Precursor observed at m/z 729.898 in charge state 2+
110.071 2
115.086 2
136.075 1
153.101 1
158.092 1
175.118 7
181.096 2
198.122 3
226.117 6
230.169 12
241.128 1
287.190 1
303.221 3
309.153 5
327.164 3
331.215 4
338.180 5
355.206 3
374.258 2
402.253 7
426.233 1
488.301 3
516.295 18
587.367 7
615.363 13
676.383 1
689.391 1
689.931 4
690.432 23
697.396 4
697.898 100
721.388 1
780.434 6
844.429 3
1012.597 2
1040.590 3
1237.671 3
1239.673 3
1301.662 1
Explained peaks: 158.09 y1-NH3+ | 175.12 y1+ | 230.17 tag ion | 303.22 a1+ | 309.15 PQT-H2O internal | 327.16 PQT internal | 331.22 b1+ | 355.21 y3-CH4SO+ | 374.26 a2+ | 402.25 b2+ | 426.23 VPQT internal | 488.30 a3+ | 516.30 b3+ | 587.37 a4+ | 615.36 b4+ | 697.90 precursor-CH4SO++ | 721.39 precursor-NH3++ | 780.43 y7-CH4SO+ | 844.43 y7+ | 1012.60 a8+ | 1040.59 b8+
ID: (+229.16)-TANVPQTVPM(+15.99)R
Assignment confidence: 99%
Other contenders: none
Modifications: a TMT 6/10/11-plex tag on the N-terminus and oxidation on M10; Elemental formula: C59[13C]4H108N17[15N]O19S; Intensity explained: 76%; Bond coverage: 6 of 10; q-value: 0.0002; Residues whose order the peaks leave open: P5-V8, P9-M10

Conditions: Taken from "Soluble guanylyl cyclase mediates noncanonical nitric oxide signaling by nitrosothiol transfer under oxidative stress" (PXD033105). The study's record names Mus musculus and Rattus norvegicus. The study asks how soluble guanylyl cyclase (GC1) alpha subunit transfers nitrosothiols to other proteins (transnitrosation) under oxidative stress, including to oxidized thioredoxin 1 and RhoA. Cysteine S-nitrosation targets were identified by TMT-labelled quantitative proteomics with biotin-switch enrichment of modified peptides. Proteins were cut into peptides with trypsin. Mass spectrometer: Q Exactive HF.